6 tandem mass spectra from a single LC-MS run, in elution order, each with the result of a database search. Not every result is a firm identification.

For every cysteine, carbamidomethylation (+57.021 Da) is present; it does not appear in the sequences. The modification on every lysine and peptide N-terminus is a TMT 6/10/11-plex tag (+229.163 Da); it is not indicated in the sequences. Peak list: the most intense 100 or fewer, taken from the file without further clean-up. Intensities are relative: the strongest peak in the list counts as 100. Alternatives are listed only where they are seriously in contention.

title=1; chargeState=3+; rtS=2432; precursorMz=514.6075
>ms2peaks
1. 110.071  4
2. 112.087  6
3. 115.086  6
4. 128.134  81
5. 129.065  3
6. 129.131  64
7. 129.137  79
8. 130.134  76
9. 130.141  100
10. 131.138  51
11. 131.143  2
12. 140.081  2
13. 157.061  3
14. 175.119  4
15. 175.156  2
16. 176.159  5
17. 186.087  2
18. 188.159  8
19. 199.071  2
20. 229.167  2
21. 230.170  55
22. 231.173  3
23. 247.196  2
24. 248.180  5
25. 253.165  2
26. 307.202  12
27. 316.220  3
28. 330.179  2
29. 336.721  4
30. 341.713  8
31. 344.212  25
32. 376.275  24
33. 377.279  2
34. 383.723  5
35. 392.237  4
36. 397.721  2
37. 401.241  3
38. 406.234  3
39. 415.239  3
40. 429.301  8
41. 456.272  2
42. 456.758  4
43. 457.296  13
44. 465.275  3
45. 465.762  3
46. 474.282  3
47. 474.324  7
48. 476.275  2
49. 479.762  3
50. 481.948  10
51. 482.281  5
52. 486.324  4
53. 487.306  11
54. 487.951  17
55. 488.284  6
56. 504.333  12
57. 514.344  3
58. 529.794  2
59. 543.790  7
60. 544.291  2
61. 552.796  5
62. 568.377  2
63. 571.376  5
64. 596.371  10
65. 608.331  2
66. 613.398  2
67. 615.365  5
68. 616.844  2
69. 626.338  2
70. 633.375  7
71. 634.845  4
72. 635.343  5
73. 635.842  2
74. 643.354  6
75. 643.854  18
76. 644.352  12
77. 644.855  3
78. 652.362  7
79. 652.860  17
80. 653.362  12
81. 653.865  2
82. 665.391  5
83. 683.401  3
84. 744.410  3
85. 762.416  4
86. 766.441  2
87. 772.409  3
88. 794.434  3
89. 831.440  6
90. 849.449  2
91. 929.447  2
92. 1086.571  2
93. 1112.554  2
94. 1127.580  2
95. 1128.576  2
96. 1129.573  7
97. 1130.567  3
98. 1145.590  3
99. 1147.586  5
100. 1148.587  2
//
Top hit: NLRS[Phospho]EEQK [very strong]
Chemical formula: C56[13C]8H111N16[15N]2O23P
Peaks accounted for: 112.09 = immonium R-NH3 | 128.13 = tag reporter | 129.13 = tag reporter | 129.14 = tag reporter | 130.13 = tag reporter | 130.14 = tag reporter | 131.14 = tag reporter | 131.14 = tag reporter | 230.17 = cleaved tag | 231.17 = cleaved tag M+1 | 307.20 = b3^2+ | 316.22 = a1 | 341.71 = b4-H3PO4^2+ | 344.21 = b1 | 376.28 = y1 | 377.28 = y1 M+1 | 406.23 = b5-H3PO4^2+ | 429.30 = a2 | 457.30 = b2 | 481.95 = prec-H3PO4^3+ | 482.28 = prec-H3PO4^3+ M+1 | 486.32 = y2-H2O | 487.31 = y2-NH3 | 504.33 = y2 | 596.37 = b3-NH3 | 613.40 = b3 | 615.37 = y3-H2O | 633.38 = y3 | 744.41 = y4-H2O | 762.42 = y4 | 831.44 = y5-H3PO4

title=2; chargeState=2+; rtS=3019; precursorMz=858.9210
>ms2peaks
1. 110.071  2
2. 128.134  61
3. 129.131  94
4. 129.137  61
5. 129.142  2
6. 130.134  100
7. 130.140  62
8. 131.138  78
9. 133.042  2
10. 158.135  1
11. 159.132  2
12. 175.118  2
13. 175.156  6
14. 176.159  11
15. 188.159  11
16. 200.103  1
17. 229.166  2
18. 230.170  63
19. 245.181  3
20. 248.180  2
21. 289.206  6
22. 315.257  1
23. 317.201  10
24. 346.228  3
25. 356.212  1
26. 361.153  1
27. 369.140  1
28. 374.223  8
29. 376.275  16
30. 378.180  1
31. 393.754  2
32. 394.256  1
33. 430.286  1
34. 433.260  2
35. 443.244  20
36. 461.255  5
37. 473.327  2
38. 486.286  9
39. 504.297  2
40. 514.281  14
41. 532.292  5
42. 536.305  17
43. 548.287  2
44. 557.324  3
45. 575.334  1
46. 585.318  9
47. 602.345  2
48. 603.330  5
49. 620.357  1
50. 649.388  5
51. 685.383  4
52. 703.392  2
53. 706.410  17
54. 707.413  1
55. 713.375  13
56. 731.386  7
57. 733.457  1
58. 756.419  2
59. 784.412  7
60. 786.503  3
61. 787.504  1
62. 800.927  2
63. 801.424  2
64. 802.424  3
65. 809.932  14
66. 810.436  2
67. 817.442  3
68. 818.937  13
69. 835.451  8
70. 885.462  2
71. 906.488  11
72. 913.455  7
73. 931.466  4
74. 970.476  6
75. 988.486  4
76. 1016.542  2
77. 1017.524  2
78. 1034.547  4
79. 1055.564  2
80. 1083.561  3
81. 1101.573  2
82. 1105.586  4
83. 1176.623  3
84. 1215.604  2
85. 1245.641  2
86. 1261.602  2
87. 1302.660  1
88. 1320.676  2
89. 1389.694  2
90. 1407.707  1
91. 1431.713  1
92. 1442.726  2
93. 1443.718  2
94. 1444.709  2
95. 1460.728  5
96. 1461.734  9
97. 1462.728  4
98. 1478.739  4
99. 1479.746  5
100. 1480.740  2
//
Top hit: SGS[Phospho]AAQAEGLCK [very strong]
Chemical formula: C62[13C]8H120N17[15N]2O26PS
Peaks accounted for: 128.13 = tag reporter | 129.13 = tag reporter | 129.14 = tag reporter | 129.14 = tag reporter | 130.13 = tag reporter | 130.14 = tag reporter | 131.14 = tag reporter | 133.04 = immonium C(cam) | 200.10 = internal-AQ | 230.17 = cleaved tag | 289.21 = a1 | 317.20 = b1 | 346.23 = a2 | 356.21 = b2-H2O | 374.22 = b2 | 376.28 = y1 | 443.24 = b3-H3PO4 | 514.28 = b4-H3PO4 | 536.31 = y2 | 585.32 = b5-H3PO4 | 649.39 = y3 | 706.41 = y4 | 707.41 = y4 M+1 | 713.38 = b6-H3PO4 | 784.41 = b7-H3PO4 | 809.93 = prec-H3PO4^2+ | 810.44 = prec-H3PO4^2+ M+1 | 817.44 = y5-H2O | 835.45 = y5 | 906.49 = y6 | 913.46 = b8-H3PO4 | 970.48 = b9-H3PO4 | 1016.54 = y7-H2O | 1017.52 = y7-NH3 | 1034.55 = y7 | 1083.56 = b10-H3PO4 | 1105.59 = y8 | 1176.62 = y9 | 1245.64 = y10-H3PO4 | 1302.66 = y11-H3PO4

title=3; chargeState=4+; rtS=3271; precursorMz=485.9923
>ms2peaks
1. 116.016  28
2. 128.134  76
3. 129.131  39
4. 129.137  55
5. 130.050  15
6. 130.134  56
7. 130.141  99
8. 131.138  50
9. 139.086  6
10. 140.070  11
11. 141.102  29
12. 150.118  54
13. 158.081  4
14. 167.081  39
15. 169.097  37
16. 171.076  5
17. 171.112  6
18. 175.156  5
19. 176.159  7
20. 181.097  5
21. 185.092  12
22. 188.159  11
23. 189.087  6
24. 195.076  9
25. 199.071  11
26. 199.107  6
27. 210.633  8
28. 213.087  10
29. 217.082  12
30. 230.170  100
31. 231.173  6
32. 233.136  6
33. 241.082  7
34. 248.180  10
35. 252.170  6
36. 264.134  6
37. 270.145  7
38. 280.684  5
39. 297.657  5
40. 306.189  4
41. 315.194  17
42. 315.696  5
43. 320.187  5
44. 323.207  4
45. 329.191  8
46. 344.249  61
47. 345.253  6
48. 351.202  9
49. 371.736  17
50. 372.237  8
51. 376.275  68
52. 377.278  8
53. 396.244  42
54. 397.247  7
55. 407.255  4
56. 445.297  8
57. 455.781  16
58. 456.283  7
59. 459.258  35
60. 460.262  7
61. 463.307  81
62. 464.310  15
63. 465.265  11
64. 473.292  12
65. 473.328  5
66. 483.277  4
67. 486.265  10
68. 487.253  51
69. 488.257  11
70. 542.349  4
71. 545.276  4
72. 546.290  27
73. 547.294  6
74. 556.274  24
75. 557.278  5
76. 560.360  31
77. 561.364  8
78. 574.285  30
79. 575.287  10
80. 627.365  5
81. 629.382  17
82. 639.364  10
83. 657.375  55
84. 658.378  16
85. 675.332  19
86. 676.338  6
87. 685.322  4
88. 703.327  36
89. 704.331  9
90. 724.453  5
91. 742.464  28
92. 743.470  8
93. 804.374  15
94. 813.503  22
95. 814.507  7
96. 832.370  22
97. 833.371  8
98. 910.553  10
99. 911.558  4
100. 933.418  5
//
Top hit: PCSEETPAIS[Phospho]PSK [very strong]
Chemical formula: C74[13C]8H136N17[15N]2O30PS
Peaks accounted for: 128.13 = tag reporter | 129.13 = tag reporter | 129.14 = tag reporter | 130.13 = tag reporter | 130.14 = tag reporter | 131.14 = tag reporter | 230.17 = cleaved tag | 231.17 = cleaved tag M+1 | 270.15 = internal-TPA | 280.68 = y3^2+ | 315.19 = y4-H3PO4^2+ | 315.70 = y4-H3PO4^2+ M+1 | 371.74 = y5-H3PO4^2+ | 372.24 = y5-H3PO4^2+ M+1 | 376.28 = y1 | 377.28 = y1 M+1 | 407.26 = y6-H3PO4^2+ | 445.30 = y2-H2O | 455.78 = y7-H3PO4^2+ | 456.28 = y7-H3PO4^2+ M+1 | 459.26 = a2 | 460.26 = a2 M+1 | 463.31 = y2 | 464.31 = y2 M+1 | 542.35 = y3-H2O | 546.29 = a3 | 547.29 = a3 M+1 | 556.27 = b3-H2O | 557.28 = b3-H2O M+1 | 560.36 = y3 | 561.36 = y3 M+1 | 574.29 = b3 | 575.29 = b3 M+1 | 629.38 = y4-H3PO4 | 675.33 = y10-H2O^2+ | 685.32 = b4-H2O | 703.33 = b4 | 704.33 = b4 M+1 | 742.46 = y5-H3PO4 | 743.47 = y5-H3PO4 M+1 | 804.37 = a5 | 813.50 = y6-H3PO4 | 814.51 = y6-H3PO4 M+1 | 832.37 = b5 | 833.37 = b5 M+1 | 910.55 = y7-H3PO4 | 911.56 = y7-H3PO4 M+1 | 933.42 = b6

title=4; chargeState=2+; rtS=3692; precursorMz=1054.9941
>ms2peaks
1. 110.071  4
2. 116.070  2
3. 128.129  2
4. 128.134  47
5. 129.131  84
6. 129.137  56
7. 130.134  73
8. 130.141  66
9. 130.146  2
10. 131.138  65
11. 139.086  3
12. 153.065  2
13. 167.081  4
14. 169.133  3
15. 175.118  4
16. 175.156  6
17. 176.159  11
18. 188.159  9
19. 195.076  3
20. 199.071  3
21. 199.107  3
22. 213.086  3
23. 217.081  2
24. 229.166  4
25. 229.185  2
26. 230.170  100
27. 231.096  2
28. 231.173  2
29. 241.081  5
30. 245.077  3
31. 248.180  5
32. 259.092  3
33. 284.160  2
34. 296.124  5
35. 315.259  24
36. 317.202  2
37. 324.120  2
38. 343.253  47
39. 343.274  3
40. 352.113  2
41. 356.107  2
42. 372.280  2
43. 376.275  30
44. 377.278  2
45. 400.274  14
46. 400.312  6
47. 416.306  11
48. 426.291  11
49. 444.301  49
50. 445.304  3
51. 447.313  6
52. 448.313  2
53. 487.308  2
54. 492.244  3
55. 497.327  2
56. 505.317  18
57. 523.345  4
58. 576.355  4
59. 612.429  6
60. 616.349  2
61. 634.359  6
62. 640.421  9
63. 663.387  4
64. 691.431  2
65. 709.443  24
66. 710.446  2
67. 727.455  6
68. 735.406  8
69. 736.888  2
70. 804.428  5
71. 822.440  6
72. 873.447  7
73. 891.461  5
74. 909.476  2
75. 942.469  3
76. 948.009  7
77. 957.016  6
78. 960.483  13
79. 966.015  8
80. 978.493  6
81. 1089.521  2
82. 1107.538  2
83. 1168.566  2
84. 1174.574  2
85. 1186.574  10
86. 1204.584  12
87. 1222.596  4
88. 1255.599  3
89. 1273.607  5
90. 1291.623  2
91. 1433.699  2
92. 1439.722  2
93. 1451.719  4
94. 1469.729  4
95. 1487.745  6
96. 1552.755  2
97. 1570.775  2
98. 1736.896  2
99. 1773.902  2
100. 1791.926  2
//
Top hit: LTPVS[Phospho]PES[Phospho]SSTEEK [weak] / LTPVS[Phospho]PESS[Phospho]STEEK [very weak]
The peaks do not settle the modification site.
Peaks accounted for, taking the likeliest candidate: 128.13 = tag reporter | 128.13 = tag reporter | 129.13 = tag reporter | 129.14 = tag reporter | 130.13 = tag reporter | 130.14 = tag reporter | 130.15 = tag reporter | 131.14 = tag reporter | 199.11 = internal-TP | 213.09 = internal-TE-H2O | 230.17 = cleaved tag | 231.10 = internal-TE | 231.17 = cleaved tag M+1 | 241.08 = internal-EE-H2O | 259.09 = internal-EE | 315.26 = a1 | 343.25 = b1 | 376.28 = y1 | 377.28 = y1 M+1 | 416.31 = a2 | 426.29 = b2-H2O | 444.30 = b2 | 445.30 = b2 M+1 | 487.31 = y2-H2O | 505.32 = y2 | 523.35 = b3-H2O | 612.43 = a4 | 616.35 = y3-H2O | 634.36 = y3 | 640.42 = b4 | 709.44 = b5-H3PO4 | 710.45 = b5-H3PO4 M+1 | 735.41 = y4 | 804.43 = y5-H2O | 822.44 = y5 | 891.46 = y6-H2O | 909.48 = y6 | 978.49 = y7-H3PO4 | 1107.54 = y8-H3PO4 | 1204.58 = y9-H3PO4

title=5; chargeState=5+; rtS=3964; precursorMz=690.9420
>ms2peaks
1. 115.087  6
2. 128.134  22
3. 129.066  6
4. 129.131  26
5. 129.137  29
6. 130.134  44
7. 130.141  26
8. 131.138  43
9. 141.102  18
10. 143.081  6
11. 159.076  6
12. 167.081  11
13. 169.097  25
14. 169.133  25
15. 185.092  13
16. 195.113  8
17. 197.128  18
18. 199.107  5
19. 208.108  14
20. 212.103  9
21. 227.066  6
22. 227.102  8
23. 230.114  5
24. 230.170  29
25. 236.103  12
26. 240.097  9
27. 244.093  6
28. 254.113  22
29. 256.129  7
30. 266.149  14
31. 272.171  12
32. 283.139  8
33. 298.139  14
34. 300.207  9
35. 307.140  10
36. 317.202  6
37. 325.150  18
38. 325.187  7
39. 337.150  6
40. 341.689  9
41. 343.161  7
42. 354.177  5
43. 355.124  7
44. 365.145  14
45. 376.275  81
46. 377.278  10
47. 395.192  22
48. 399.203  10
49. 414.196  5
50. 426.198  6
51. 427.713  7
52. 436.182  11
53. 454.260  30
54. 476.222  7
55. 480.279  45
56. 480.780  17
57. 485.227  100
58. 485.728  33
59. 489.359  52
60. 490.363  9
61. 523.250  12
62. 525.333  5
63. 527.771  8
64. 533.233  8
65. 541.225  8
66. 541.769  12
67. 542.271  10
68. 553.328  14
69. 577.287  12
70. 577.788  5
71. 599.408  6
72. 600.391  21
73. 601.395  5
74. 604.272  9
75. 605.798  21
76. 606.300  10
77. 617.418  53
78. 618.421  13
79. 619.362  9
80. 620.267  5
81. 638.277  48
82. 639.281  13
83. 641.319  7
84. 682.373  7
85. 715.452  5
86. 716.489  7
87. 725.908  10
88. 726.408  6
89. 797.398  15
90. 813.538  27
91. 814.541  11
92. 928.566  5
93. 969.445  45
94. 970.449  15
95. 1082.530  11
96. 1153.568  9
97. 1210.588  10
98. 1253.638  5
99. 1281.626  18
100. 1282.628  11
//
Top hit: SHVEDGDIAGAPASS[Phospho]PEAPPAEQDPVQLK [moderate] / SHVEDGDIAGAPAS[Phospho]SPEAPPAEQDPVQLK [very weak]
The peaks do not settle the modification site.
Peaks accounted for, taking the likeliest candidate: 128.13 = tag reporter | 129.07 = internal-AG | 129.13 = tag reporter | 129.14 = tag reporter | 130.13 = tag reporter | 130.14 = tag reporter | 131.14 = tag reporter | 141.10 = internal-AP-CO | 159.08 = internal-AS | 169.10 = internal-AP | 169.13 = internal-PV-CO | 195.11 = internal-PP | 197.13 = internal-PV | 199.11 = internal-PE-CO | 227.10 = internal-PE | 230.17 = cleaved tag | 244.09 = internal-QD | 256.13 = internal-PAS | 266.15 = internal-APP | 298.14 = internal-PEA | 317.20 = b1 | 325.19 = internal-PVQ | 341.69 = b4^2+ | 376.28 = y1 | 377.28 = y1 M+1 | 395.19 = internal-PEAP | 399.20 = b5^2+ | 426.20 = internal-PAEQ | 427.71 = b6^2+ | 454.26 = b2 | 476.22 = b7-H2O^2+ | 485.23 = b7^2+ | 485.73 = b7^2+ M+1 | 489.36 = y2 | 490.36 = y2 M+1 | 523.25 = internal-PPAEQ | 525.33 = a3 | 541.23 = internal-PAEQD | 541.77 = b8^2+ | 542.27 = b8^2+ M+1 | 553.33 = b3 | 577.29 = b9^2+ | 577.79 = b9^2+ M+1 | 599.41 = y3-H2O | 600.39 = y3-NH3 | 601.40 = y3-NH3 M+1 | 605.80 = b10^2+ | 606.30 = b10^2+ M+1 | 617.42 = y3 | 618.42 = y3 M+1 | 638.28 = internal-PPAEQD | 639.28 = internal-PPAEQD M+1 | 641.32 = b11^2+ | 682.37 = b4 | 716.49 = y4 | 725.91 = y11^2+ | 726.41 = y11^2+ M+1 | 797.40 = b5 | 813.54 = y5 | 814.54 = y5 M+1 | 928.57 = y6 | 969.45 = b7 | 970.45 = b7 M+1 | 1082.53 = b8 | 1153.57 = b9 | 1210.59 = b10 | 1253.64 = a11 | 1281.63 = b11 | 1282.63 = b11 M+1

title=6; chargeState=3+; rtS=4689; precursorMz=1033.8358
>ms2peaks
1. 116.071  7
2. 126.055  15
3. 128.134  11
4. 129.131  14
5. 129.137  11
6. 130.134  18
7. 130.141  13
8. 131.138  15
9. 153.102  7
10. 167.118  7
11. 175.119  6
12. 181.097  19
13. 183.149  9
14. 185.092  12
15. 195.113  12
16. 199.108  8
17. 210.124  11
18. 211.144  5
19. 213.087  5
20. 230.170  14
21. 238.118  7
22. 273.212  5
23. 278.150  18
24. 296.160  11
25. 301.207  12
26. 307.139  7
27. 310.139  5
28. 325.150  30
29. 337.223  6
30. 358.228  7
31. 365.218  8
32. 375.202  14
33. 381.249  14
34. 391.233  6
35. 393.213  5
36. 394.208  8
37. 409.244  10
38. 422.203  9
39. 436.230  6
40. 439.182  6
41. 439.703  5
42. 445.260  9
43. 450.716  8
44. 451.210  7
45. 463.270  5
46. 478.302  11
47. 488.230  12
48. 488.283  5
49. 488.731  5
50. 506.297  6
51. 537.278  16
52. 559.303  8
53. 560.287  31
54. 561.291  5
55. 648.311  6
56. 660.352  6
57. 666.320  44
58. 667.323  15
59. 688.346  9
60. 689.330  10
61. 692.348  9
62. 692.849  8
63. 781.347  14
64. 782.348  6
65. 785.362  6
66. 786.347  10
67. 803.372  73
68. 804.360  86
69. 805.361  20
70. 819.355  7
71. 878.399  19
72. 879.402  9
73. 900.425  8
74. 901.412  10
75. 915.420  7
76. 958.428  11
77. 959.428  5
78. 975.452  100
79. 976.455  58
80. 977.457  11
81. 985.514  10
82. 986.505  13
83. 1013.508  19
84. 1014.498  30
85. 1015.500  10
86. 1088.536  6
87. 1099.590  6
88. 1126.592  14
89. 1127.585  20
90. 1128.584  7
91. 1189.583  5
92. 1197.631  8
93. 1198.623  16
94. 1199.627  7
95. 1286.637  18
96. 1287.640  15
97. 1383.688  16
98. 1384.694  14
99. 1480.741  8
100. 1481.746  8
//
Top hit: AGSNEDPILAPSGT[Phospho]PPPTIPPDETFGGR [moderate] / AGSNEDPILAPS[Phospho]GTPPPTIPPDETFGGR [very weak]
The peaks do not settle the modification site.
Peaks accounted for, taking the likeliest candidate: 128.13 = tag reporter | 129.13 = tag reporter | 129.14 = tag reporter | 130.13 = tag reporter | 130.14 = tag reporter | 131.14 = tag reporter | 167.12 = internal-PP-CO | 175.12 = y1 | 181.10 = internal-PT-H2O | 183.15 = internal-PI-CO | 185.09 = internal-PS | 195.11 = internal-PP | 199.11 = internal-PT | 211.14 = internal-PI | 213.09 = internal-DP | 230.17 = cleaved tag | 273.21 = a1 | 278.15 = internal-PPT-H2O | 296.16 = internal-PPT | 301.21 = b1 | 310.14 = internal-PPD | 325.15 = y6-NH3^2+ | 358.23 = b2 | 393.21 = internal-PPPT | 409.24 = internal-PPTI | 436.23 = y4 | 439.18 = internal-PPDE | 439.70 = y8^2+ | 445.26 = b3 | 488.23 = y9^2+ | 488.73 = y9^2+ M+1 | 506.30 = internal-PPPTI | 537.28 = y5 | 559.30 = b4 | 648.31 = y6-H2O | 660.35 = a5 | 666.32 = y6 | 667.32 = y6 M+1 | 688.35 = b5 | 692.35 = y13^2+ | 692.85 = y13^2+ M+1 | 781.35 = y7 | 782.35 = y7 M+1 | 785.36 = b6-H2O | 786.35 = b6-NH3 | 803.37 = b6 | 878.40 = y8 | 879.40 = y8 M+1 | 900.43 = b7 | 958.43 = y9-NH3 | 959.43 = y9-NH3 M+1 | 975.45 = y9 | 976.46 = y9 M+1 | 977.46 = y9 M+2 | 985.51 = a8 | 1013.51 = b8 | 1088.54 = y10 | 1126.59 = b9 | 1189.58 = y11 | 1197.63 = b10 | 1286.64 = y12 | 1287.64 = y12 M+1 | 1383.69 = y13 | 1384.69 = y13 M+1 | 1480.74 = y14 | 1481.75 = y14 M+1

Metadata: Sample species: Homo sapiens. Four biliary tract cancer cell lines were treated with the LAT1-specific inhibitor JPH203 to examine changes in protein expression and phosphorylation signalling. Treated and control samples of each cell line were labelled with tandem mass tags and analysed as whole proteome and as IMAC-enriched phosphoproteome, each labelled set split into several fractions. Sample conditions: strain: KKU-100; material: biliary tract cancer cells; extract: IMAC phosphopeptide enrichment. Cleaved with trypsin. The mass spectrometer was Q Exactive.